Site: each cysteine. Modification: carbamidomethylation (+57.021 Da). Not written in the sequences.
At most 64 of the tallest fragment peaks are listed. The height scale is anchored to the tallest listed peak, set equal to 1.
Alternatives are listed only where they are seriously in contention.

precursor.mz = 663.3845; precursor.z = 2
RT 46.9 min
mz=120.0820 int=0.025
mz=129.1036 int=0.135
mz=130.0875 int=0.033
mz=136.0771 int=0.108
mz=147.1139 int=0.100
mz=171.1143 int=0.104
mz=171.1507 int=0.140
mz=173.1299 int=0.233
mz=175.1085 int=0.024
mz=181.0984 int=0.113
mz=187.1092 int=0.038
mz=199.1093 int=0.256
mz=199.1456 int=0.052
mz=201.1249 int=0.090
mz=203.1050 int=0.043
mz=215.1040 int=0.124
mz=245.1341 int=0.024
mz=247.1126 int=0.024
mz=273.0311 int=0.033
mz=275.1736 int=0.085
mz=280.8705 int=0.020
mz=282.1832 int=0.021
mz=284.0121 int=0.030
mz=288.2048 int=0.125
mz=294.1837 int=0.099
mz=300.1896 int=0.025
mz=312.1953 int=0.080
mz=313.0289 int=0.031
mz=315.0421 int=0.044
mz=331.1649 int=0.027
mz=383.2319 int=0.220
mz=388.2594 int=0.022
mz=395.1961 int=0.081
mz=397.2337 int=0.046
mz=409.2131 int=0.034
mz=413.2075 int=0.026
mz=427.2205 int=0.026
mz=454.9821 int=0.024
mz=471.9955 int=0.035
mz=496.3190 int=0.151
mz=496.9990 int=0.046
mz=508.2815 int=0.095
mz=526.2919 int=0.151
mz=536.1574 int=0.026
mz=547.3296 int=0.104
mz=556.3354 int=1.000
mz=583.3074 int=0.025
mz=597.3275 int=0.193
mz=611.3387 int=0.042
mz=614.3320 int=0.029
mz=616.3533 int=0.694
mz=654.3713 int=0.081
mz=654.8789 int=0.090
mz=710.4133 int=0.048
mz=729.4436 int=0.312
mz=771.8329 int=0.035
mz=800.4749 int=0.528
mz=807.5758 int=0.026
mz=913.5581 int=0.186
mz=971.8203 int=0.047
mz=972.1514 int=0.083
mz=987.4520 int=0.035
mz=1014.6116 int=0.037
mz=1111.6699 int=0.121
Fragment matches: y1 +K at 147.11, y2 +Q at 275.17, y3 +I at 388.26, y5 +PM at 616.35, y6 +I at 729.44, y7 +A at 800.47, y8 +L at 913.56, y9 +T at 1014.61, y10 +P at 1111.67, y10++ at 556.34, b2 +VD at 215.10, b4 +PT at 413.21, b5 +L at 526.29, b6 +A at 597.33, b7 +I at 710.41, y1-H2O at 129.10, y1-NH3 at 130.09, y10-H2O++ at 547.33, b4-H2O at 395.20, b5-H2O at 508.28, a2 at 187.11, prec-H2O++ at 654.37, prec-NH3++ at 654.88, int(PT-CO) at 171.11, int(PT-H2O) at 181.10, int(PT) at 199.11, int(MI) at 245.13, int(AIP) at 282.18, int(PTL-H2O) at 294.18, int(PTL) at 312.20, int(PTLA) at 383.23, int(DPTL) at 427.22, int(PTLAI) at 496.32
Rank 1: VDPTLAIPMIQK [very strong]
Modified residues: none | Monoisotopic mass: 1324.7425 Da | Mass error: +9.0 ppm | Explained intensity: 77% | Bonds covered: 9 of 11 | Taxon: Homo sapiens | Stretches of unproven order: V1-D2, P8-M9

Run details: The sample was taken from Homo sapiens. The data were collected using HCD fragmentation.